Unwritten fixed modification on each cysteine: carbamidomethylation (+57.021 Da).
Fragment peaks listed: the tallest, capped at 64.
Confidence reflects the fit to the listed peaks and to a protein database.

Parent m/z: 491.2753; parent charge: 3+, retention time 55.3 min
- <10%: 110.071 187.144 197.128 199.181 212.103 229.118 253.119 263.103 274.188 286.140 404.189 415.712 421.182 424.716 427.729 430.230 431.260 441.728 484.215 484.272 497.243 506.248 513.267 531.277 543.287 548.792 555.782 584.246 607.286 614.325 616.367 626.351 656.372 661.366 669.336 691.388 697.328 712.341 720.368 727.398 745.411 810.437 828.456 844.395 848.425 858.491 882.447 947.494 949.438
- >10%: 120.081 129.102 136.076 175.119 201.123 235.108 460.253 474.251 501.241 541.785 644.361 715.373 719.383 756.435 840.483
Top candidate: SKVDTLITIPNDR
Posterior probability: 0.99
Mods: none
Elemental formula: C63H110N18O22
Calculated monoisotopic mass: 1470.8042 Da
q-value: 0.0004
Matched peaks:
| m/z | ion |
|---|---|
| 175.12 | y1+ |
| 404.19 | y3+ |
| 501.24 | y4+ |
| 614.33 | y5+ |
| 715.37 | y6+ |
| 828.46 | y7+ |
| 430.23 | b4+ |
| 531.28 | b5+ |
| 644.36 | b6+ |
| 858.49 | b8+ |
| 484.22 | y4-NH3+ |
| 513.27 | b5-H2O+ |
| 626.35 | b6-H2O+ |
| 840.48 | b8-H2O+ |
| 616.37 | a6+ |
| 212.10 | internal PN |

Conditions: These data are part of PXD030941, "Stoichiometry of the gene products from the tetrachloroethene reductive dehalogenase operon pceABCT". Cell-free extracts and soluble and membrane fractions from cultures grown on H2 with tetrachloroethene were analysed by discovery shotgun proteomics. These runs guided peptide selection for a targeted, heavy-peptide quantification. Digestion was done with trypsin. The instrument used was Orbitrap Exploris 480.